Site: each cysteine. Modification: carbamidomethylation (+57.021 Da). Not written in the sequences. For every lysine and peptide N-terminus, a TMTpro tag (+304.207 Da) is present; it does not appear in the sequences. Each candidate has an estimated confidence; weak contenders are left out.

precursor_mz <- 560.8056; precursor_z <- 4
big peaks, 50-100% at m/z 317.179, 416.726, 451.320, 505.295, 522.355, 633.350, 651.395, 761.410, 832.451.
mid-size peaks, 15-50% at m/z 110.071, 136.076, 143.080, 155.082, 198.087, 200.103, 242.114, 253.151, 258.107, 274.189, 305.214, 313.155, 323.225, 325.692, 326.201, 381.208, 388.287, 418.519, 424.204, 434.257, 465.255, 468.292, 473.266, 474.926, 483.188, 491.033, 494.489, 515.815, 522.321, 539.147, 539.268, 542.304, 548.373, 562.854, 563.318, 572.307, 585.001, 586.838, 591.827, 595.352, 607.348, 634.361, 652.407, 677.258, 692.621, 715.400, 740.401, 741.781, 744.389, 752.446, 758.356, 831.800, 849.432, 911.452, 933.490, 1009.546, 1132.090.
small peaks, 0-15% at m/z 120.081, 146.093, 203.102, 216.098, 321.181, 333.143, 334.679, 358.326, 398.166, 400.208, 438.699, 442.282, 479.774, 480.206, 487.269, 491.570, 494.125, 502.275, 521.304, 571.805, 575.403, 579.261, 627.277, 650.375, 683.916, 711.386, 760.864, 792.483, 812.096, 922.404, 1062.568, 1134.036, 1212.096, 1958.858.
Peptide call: EAQQALGSAAADATEAK (prob. 99%)
PTMs: only the fixed ones
Elemental formula: C82[13C]14H160N22[15N]4O34
Precursor mass error: -0.4 ppm
Share of listed intensity explained: 31%
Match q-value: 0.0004
Protein: Laminin subunit gamma-1 (LAMC1, P11047)
Position in protein: 1407-1423
Species: Homo sapiens
Precursor neutral mass: 2239.193 Da
Order not fixed by the main ion series: L6-A10, A11-A13
Ion assignments:
internal GSA-H2O 198.087
internal GSA 216.098
internal AAD 258.107
cleaved tag 305.214
y3++ 326.201
b1 434.257
y1 451.320
b2 505.295
y2 522.355
b3 633.350
y3 651.395
y13++ 740.401
b4-NH3 744.389
y4 752.446
b4 761.410
b5 832.451
y7 1009.546
y8-H2O 1062.568

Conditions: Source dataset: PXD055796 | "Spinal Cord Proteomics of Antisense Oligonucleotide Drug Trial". Taxonomy: Homo sapiens. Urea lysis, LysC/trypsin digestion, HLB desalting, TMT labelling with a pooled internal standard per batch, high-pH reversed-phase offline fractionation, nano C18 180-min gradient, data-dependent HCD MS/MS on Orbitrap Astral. Proteolysis: trypsin. These are HCD spectra acquired on Orbitrap Astral.